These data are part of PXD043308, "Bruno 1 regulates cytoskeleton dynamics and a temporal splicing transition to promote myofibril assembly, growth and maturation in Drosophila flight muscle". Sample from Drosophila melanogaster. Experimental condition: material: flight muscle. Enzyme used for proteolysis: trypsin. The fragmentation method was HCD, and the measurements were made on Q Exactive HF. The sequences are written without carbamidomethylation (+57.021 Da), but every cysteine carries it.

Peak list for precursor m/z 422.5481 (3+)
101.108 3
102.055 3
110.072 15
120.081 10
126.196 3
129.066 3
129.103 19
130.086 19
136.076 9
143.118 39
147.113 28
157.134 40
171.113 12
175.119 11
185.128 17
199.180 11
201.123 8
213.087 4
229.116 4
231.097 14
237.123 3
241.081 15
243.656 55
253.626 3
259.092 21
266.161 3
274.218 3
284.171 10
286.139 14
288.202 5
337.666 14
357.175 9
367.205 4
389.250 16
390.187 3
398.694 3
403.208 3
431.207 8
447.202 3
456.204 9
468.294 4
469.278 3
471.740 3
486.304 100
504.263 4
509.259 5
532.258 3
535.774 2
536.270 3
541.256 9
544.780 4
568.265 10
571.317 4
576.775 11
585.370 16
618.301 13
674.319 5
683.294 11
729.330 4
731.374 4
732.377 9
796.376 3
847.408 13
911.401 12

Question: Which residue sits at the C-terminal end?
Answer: That is lysine (K).

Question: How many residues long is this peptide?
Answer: It has 11 residues.

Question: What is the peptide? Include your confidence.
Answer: LAGLDLDHM[Oxidation]HK
ID confidence: firm, 99%

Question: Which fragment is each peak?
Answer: [(101.108, "immonium K"), (110.072, "immonium H"), (129.103, "y1-H2O"), (130.086, "y1-NH3"), (147.113, "y1"), (157.134, "a2"), (185.128, "b2"), (266.161, "y2-H2O"), (284.171, "y2"), (286.139, "int(GLD)"), (357.175, "int(AGLD)"), (398.694, "y6++"), (431.207, "y3"), (447.202, "y7-H2O++"), (456.204, "y7++"), (509.259, "y9-CH4SO++"), (532.258, "y9-H2O++"), (541.256, "y9++"), (544.780, "y10-CH4SO++"), (568.265, "y4"), (576.775, "y10++"), (683.294, "y5"), (732.377, "y6-CH4SO"), (796.376, "y6"), (847.408, "y7-CH4SO"), (911.401, "y7")]

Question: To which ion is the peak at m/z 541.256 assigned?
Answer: It is y9++ at m/z 541.256: the last 9 residues (GLDLDHMHK), charge 2+.

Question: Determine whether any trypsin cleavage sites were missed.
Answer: Zero.